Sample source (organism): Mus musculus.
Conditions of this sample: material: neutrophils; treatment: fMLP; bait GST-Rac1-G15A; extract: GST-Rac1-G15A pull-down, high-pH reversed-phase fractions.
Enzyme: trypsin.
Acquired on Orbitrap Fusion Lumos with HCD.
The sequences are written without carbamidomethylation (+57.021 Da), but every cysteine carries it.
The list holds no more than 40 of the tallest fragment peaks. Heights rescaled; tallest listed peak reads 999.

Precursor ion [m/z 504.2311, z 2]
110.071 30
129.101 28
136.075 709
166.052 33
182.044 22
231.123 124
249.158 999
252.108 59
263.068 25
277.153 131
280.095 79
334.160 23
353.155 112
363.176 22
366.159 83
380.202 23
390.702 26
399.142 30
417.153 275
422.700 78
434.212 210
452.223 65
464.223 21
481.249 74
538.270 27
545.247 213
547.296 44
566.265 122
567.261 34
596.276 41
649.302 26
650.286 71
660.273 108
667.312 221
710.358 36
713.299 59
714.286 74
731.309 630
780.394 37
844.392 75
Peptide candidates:
1. YIADKHNM(ox), probability 0.99
Modified residues: oxidation on M8; Molecular formula: C43H66N12O14S; Mass error: -6.5 ppm; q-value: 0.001; Taxon: Schistosoma japonicum; Neutral mass: 1006.448 Da; Peptide ends: one end was not made by the enzyme
Matched peaks:
m/z 110.07: immonium H
m/z 136.08: immonium Y
m/z 166.05: y1+
m/z 249.16: a2+
m/z 252.11: internal-HN
m/z 263.07: y2-NH3+
m/z 277.15: b2+
m/z 280.10: y2+
m/z 334.16: y6-CH4SO++
m/z 353.16: y3-CH4SO+
m/z 366.16: y6++
m/z 380.20: internal-KHN
m/z 390.70: y7-CH4SO++
m/z 399.14: y3-H2O+
m/z 417.15: y3+
m/z 422.70: y7++
m/z 452.22: internal-ADKH
m/z 481.25: y4-CH4SO+
m/z 545.25: y4+
m/z 596.28: y5-CH4SO+
m/z 660.27: y5+
m/z 667.31: y6-CH4SO+
m/z 710.36: b6-H2O+
m/z 713.30: y6-H2O+
m/z 714.29: y6-NH3+
m/z 731.31: y6+
m/z 780.39: y7-CH4SO+
m/z 844.39: y7+